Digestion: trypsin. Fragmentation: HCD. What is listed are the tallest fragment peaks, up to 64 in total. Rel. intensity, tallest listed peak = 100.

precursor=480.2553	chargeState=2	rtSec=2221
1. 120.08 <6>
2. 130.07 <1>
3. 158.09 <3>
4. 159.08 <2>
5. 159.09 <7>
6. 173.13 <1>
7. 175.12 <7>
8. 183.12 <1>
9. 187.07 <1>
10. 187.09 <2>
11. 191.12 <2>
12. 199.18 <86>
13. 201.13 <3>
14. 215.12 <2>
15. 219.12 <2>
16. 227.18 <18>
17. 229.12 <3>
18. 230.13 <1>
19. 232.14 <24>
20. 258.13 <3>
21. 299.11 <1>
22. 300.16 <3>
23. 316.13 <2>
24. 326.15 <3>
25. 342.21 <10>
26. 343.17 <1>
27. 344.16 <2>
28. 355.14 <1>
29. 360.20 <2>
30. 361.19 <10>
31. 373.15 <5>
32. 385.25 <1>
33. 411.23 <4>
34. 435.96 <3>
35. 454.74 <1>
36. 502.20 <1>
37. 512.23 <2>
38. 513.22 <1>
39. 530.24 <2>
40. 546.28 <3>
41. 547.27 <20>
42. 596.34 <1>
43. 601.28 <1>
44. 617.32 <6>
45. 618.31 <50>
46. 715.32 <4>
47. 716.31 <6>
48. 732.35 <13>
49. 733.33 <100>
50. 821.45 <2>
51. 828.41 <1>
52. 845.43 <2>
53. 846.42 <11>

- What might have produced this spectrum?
    LLDAWQ[Deamidated]GR (prob. 0.99)

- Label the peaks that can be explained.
  158.09 = y1-NH3; 159.08 = int(DA-CO); 159.09 = imm. W; 175.12 = y1; 187.07 = int(DA); 199.18 = a2; 201.13 = int(LD-CO); 215.12 = y2-NH3; 227.18 = b2; 229.12 = int(LD); 230.13 = int(AW-CO); 232.14 = y2; 258.13 = int(AW); 300.16 = int(LDA); 316.13 = int(WQ[Deamidated]); 342.21 = b3; 343.17 = y3-H2O; 344.16 = y3-NH3; 361.19 = y3; 373.15 = int(DAW); 502.20 = int(DAWQ[Deamidated]); 530.24 = y4-NH3; 547.27 = y4; 601.28 = y5-NH3; 618.31 = y5; 715.32 = y6-H2O; 716.31 = y6-NH3; 733.33 = y6; 828.41 = y7-H2O; 846.42 = y7

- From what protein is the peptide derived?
  Myeloid differentiation primary response protein MyD88 (MYD88, Q99836), residues 74 to 81.

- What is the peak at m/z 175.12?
  For m/z 175.12, the assignment is y1: the last residue (R), charge 1+.

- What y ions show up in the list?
  y1, y2, y3, y4, y5, y6 and y7.

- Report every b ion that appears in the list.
  b2 and b3.